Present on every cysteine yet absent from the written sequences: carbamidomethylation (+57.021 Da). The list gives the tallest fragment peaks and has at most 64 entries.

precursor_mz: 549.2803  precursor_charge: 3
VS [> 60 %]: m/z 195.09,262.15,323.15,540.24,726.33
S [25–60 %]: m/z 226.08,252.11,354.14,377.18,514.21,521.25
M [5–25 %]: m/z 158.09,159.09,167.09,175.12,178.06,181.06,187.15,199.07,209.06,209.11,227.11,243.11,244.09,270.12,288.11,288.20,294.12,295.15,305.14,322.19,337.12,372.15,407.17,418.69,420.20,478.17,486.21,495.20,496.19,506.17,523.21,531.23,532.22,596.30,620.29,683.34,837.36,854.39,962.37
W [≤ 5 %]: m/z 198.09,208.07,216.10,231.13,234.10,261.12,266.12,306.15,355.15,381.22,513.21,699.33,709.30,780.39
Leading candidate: TLAH(ox)LQEGPSSGSAFK
Est. probability: 25%
Other possibilities: something unlisted (prob. 75%)
Precursor neutral mass: 1644.819 Da
Annotation:
y6	596.30
y7	683.34
y8	780.39
a2	187.15

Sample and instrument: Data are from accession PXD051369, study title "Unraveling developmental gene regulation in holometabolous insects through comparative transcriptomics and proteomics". Origin (species): Bombyx mori. Digestion was done with trypsin. Note that the data were acquired on Orbitrap Exploris 480 with HCD fragmentation.